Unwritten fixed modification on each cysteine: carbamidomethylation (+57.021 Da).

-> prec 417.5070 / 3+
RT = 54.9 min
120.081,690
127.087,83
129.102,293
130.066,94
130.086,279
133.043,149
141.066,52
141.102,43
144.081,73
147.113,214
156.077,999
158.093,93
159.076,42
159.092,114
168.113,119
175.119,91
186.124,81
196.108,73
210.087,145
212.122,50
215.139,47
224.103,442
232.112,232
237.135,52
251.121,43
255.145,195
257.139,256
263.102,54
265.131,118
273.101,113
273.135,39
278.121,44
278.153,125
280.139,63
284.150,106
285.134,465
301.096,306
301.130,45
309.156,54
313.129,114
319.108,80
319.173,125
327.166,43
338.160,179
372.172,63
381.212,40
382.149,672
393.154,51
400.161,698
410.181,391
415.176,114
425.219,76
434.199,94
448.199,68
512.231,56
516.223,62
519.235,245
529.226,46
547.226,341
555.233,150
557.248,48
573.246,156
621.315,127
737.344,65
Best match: HFDFMGTCVH, 99%
PTMs: only the fixed ones; Precursor mass error: -1.3 ppm; Source protein: Mucin-2 (Fcgbpl1, E9PVG8); Protein's organism: Mus musculus; Neutral mass: 1249.499 Da
Matched peaks: y1 = 156.077; y2 = 255.145; y3 = 415.176; y4 = 516.223; y5 = 573.246; b2 = 285.134; b3 = 400.161; b4 = 547.226; y2-H2O = 237.135; y5-H2O = 555.233; y5-H2O++ = 278.121; b3-H2O = 382.149; a2 = 257.139; a4 = 519.235; int. GT-H2O = 141.066; int. GT = 159.076; int. FD = 263.102; int. GTC-H2O = 301.096; int. GTC = 319.108; imm F = 120.081; imm C(cam) = 133.043

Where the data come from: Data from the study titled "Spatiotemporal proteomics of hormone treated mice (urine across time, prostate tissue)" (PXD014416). Organism(s): Mus musculus. The sample: material: prostate; treatment: untreated; time: 8 weeks. Digestion enzyme: trypsin. Instrument: Q Exactive (fragmentation by HCD).